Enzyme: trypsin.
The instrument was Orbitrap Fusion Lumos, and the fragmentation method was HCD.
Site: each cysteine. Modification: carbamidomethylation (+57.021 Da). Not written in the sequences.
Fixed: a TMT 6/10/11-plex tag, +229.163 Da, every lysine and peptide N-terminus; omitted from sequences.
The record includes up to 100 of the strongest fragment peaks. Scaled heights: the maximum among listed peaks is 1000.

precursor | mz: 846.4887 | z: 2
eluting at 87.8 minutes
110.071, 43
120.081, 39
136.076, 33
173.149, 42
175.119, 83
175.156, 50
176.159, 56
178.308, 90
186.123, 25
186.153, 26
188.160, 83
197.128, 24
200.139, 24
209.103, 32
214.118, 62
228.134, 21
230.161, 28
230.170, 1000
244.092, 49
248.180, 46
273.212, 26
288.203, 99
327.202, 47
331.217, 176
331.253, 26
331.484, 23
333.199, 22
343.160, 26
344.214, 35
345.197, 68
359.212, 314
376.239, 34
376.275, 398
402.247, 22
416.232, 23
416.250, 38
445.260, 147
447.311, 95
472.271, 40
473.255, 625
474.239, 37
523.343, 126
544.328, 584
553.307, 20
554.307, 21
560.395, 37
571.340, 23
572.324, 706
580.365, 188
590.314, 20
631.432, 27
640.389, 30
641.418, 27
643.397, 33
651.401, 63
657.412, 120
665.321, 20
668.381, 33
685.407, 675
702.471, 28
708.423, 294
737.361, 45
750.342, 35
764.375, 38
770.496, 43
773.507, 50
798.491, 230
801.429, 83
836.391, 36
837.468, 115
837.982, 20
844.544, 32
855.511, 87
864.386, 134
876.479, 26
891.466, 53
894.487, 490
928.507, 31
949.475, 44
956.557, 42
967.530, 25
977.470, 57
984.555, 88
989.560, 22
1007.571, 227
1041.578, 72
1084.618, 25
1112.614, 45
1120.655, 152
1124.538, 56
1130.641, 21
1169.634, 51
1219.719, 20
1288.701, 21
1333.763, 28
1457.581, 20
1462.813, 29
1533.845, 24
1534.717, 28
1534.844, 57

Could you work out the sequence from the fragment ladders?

Precursor record: m/z 846.4887 | charge 2+ | neutral mass 1690.963 Da.

The y series is read from the C-terminus and starts from water plus a proton (19.018):
y1 376.275: +357.257 = K(+229.16)
y2 523.343: +147.068 = F
y3 580.365: +57.022 = G
y4 651.401: +71.036 = A
y5 708.423: +57.022 = G
y6 837.468: +129.045 = E
y7 894.487: +57.019 = G
y8 1007.571: +113.084 = L/I
y9 1120.655: +113.084 = L/I
y10 1219.719: +99.064 = V
y11 1333.763: +114.044 = N
Last y -> MH+ (whole peptide): 358.21 = E with the terminal +229.16

b ions in order from the N-terminus, measured from a proton (1.007):
b1 359.212: +358.205 = E with the terminal +229.16
b2 473.255: +114.043 = N
b3 572.324: +99.069 = V
b4 685.407: +113.083 = L/I
b5 798.491: +113.084 = L/I
b6 855.511: +57.020 = G
b7 984.555: +129.044 = E
b8 1041.578: +57.023 = G
b9 1112.614: +71.036 = A
b10 1169.634: +57.020 = G
Taking water and the last b ion from MH+ leaves 504.33 = a gap (could be F + K(+229.16), in either order)

Matched peptide: ENVLIGEGAGFK. Calculated mass: 1690.966 Da. Note that the steps do not separate L from I.

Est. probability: 99%
Assigned peaks: y1 (376.28) | y2 (523.34) | y3 (580.37) | y4 (651.40) | y5 (708.42) | y6 (837.47) | y7 (894.49) | y8 (1007.57) | y9 (1120.66) | y10 (1219.72) | y11 (1333.76) | b1 (359.21) | b2 (473.26) | b3 (572.32) | b4 (685.41) | b5 (798.49) | b6 (855.51) | b7 (984.56) | b8 (1041.58) | b9 (1112.61) | b10 (1169.63) | y7-H2O (876.48) | y8-H2O (989.56) | b3-H2O (554.31) | b4-NH3 (668.38) | b7-NH3 (967.53) | a1 (331.22) | a2 (445.26) | a3 (544.33) | a4 (657.41) | a5 (770.50) | a7 (956.56) | a9 (1084.62) | p-NH3++ (837.98) | int(NV-CO) (186.12) | int(NV) (214.12) | int(GEG) (244.09) | int(NVL) (327.20) | immonium F (120.08) | whole tag (230.17)